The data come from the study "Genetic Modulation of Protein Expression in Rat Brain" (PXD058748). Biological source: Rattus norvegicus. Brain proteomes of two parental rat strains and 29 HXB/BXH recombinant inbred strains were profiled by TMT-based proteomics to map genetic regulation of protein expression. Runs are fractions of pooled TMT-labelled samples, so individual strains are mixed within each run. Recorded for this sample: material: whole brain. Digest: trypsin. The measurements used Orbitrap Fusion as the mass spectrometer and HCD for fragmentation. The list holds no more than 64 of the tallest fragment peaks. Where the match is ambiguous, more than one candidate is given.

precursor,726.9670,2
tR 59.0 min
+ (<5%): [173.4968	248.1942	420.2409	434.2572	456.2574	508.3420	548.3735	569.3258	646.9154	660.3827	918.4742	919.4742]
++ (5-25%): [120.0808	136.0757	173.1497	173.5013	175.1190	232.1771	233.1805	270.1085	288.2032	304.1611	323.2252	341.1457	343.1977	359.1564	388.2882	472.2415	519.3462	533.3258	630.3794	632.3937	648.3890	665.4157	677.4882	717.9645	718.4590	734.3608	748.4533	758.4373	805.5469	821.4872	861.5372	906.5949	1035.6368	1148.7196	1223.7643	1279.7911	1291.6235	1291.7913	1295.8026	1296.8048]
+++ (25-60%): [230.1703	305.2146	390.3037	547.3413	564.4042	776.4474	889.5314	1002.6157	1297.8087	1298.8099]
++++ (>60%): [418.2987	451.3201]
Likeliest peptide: [TMTpro]-LETQLLK[TMTpro]
Match probability: 99%
Other contenders: -
Molecular formula: C54[13C]14H119N11[15N]4O18; Theoretical neutral mass: 1451.9209 Da; Mass error: -1.0 ppm; Neutral mass: 1451.919 Da
Matched peaks: {"451.3201": "y1+ +K[TMTpro]", "564.4042": "y2+ +L", "677.4882": "y3+ +L", "805.5469": "y4+ +Q", "906.5949": "y5+ +T", "1035.6368": "y6+ +E", "418.2987": "b1+ +[TMTpro]-L", "547.3413": "b2+ +E", "648.3890": "b3+ +T", "776.4474": "b4+ +Q", "889.5314": "b5+ +L", "1002.6157": "b6+ +L", "630.3794": "b3-H2O+", "758.4373": "b4-H2O+", "390.3037": "a1+", "519.3462": "a2+", "748.4533": "a4+", "861.5372": "a5+", "717.9645": "precursor-H2O++", "718.4590": "precursor-NH3++", "341.1457": "internal-ETQ-H2O", "343.1977": "internal-TQL", "359.1564": "internal-ETQ", "472.2415": "internal-ETQL", "305.2146": "cleaved tag"}